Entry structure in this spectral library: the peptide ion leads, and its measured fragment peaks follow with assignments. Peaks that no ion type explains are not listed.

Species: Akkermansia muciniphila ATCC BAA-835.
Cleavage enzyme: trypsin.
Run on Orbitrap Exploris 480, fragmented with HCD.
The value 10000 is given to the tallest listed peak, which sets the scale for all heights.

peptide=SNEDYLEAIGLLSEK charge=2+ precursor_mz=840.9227
- 959.540=10000 y9+
- 646.377=8789 y6+
- 1072.625=7925 y10+
- 830.498=7065 y8+
- 202.082=5117 b2+
- 759.462=4495 y7+
- 363.187=3672 y3+
- 129.102=3552 y1-H2O+
- 476.272=3330 y4+
- 1235.691=3286 y11+
- 446.152=3103 b4+
- 1350.721=3030 y12+
- 136.075=2749 Imm-Y
- 429.126=2054 b4-NH3+
- 331.125=1991 b3+
- 314.098=1835 b3-NH3+
- 609.213=1782 b5+
- 245.076=1615 internal ED
- 941.534=1355 y9-H2O+
- 1479.747=1274 y13+
- 147.113=1221 y1+
- 581.218=1192 a5+
- 185.056=961 b2-NH3+
- 589.358=950 y5+
- 722.294=947 b6+
- 244.092=926 internal NE
Conf.: firm, 99%

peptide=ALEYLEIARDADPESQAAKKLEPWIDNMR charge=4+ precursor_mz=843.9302
- 157.133=10000 a2+
- 1063.531=8483 y27+++
- 1020.514=6850 y26+++
- 185.129=6087 b2+
- 1007.017=5404 y17++
- 966.159=4368 y25+++
- 931.447=4333 y7+
- 928.465=4214 y24+++
- 314.171=3324 b3+
- 671.680=2314 y17+++
- 885.454=2059 y23+++
- 1360.677=1876 b12+
- 893.969=1859 y15++
- 1060.486=1801 y8+
- 466.226=1715 y7++
- 1173.575=1663 y9+
- 143.081=1354 internal AA
- 420.202=1301 y3+
- 648.314=1278 y5+
- 847.759=1227 y22+++
- 1301.661=1112 y10+
- 535.231=1110 y4+
Conf.: firm, 99%

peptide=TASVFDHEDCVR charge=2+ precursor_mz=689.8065
- 1020.421=10000 y8+
- 758.326=6411 y6+
- 873.353=5786 y7+
- 603.763=5559 y10++
- 175.119=4996 y1+
- 510.715=4287 y8++
- 242.114=4082 b3-H2O+
- 173.092=3776 b2+
- 145.097=3732 a2+
- 1206.521=3556 y10+
- 110.071=3067 Imm-H
- 260.126=2706 b3+
- 377.196=2660 y3+
- 560.243=2633 y9++
- 680.799=2573 parent-H2O++
- 621.263=2195 y5+
- 639.277=2049 y11++
- 341.180=1881 b4-H2O+
- 1119.480=1632 y9+
- 594.754=1512 y10-H2O++
- 379.663=1392 y6++
- 492.220=1324 y4+
- 437.177=1103 y7++
- 187.107=1062 internal SV
Conf.: firm, 99%

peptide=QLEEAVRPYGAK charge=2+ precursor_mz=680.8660
- 672.353=10000 parent-NH3++
- 671.859=6625 parent-H2O++
- 1119.579=3665 y10+
- 214.155=1886 a2+
- 990.537=1817 y9+
- 861.494=1445 y8+
- 691.388=1176 y6+
- 790.457=1052 y7+
- 535.287=1004 y5+
- 129.102=935 y1-H2O+
- 147.113=888 y1+
- 242.150=852 b2+
- 1197.588=627 b11-NH3+
- 1232.657=627 y11+
- 224.139=612 b2-H2O+
- 616.836=571 y11++
- 560.294=569 y10++
- 607.813=563 b11++
- 809.417=469 b7-NH3+
- 1214.620=460 b11+
- 371.192=426 b3+
- 102.055=417 Imm-E
- 225.122=415 b2-NH3+
- 1126.552=405 b10-NH3+
- 354.164=395 b3-NH3+
- 1101.568=389 y10-H2O+
- 275.171=381 y3+
- 130.086=381 y1-NH3+
- 495.772=374 y9++
- 483.208=371 b4-NH3+
- 353.182=368 b3-H2O+
- 826.441=338 b7+
- 554.245=270 b5-NH3+
- 259.092=255 internal EE
- 101.071=245 a1+
- 218.150=240 y2+
- 563.291=221 b10-H2O++
- 482.227=215 b4-H2O+
- 598.809=212 b11-H2O++
Conf.: firm, 99%